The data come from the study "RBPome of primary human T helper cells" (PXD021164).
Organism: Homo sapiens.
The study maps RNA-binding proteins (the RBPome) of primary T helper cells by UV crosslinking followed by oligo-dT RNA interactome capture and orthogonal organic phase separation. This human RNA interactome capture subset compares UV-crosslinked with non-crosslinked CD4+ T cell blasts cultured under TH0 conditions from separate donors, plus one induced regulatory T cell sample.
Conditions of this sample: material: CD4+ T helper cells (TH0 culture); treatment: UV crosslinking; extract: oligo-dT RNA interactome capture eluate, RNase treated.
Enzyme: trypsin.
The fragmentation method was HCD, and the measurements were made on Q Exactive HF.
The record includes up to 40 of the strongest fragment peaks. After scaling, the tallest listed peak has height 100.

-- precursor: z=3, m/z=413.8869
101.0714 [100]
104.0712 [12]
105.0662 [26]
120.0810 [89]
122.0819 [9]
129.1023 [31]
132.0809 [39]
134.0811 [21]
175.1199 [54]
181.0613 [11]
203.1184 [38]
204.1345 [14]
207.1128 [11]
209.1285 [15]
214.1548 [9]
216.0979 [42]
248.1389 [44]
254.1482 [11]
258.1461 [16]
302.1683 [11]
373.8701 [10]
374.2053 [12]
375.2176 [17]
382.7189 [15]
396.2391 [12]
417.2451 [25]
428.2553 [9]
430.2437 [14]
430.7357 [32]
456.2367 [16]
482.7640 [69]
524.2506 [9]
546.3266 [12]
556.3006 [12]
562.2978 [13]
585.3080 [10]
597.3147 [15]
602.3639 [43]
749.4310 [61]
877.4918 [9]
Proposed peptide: [+57.0215]-AFSQFGKLER
How sure: fairly high
Next best: nothing close
Mods: carbamidomethylation on the N-terminus; Precursor error: -1.5 ppm; Share of listed intensity explained: 62%; Cleavages seen: 7 of 9; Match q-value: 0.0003; Protein match: Heterogeneous nuclear ribonucleoprotein Q (SYNCRIP, O60506); Location: 357-366; Organism: Homo sapiens; Observed mass: 1238.639 Da; Stretches of unproven order: G6-K7, L8-E9
Peak labels: 175.12 is y1 +R | 417.25 is y3 +LE | 209.13 is y3^2 | 602.36 is y5 +GK | 749.43 is y6 +F | 375.22 is y6^2 | 877.49 is y7 +Q | 482.76 is y8^2 +S | 556.30 is y9^2 +F | 430.24 is y7-H2O^2 | 430.74 is y7-NH3^2 | 101.07 is a1 | 248.14 is a2 | 216.10 is int(SQ) | 120.08 is imm(F)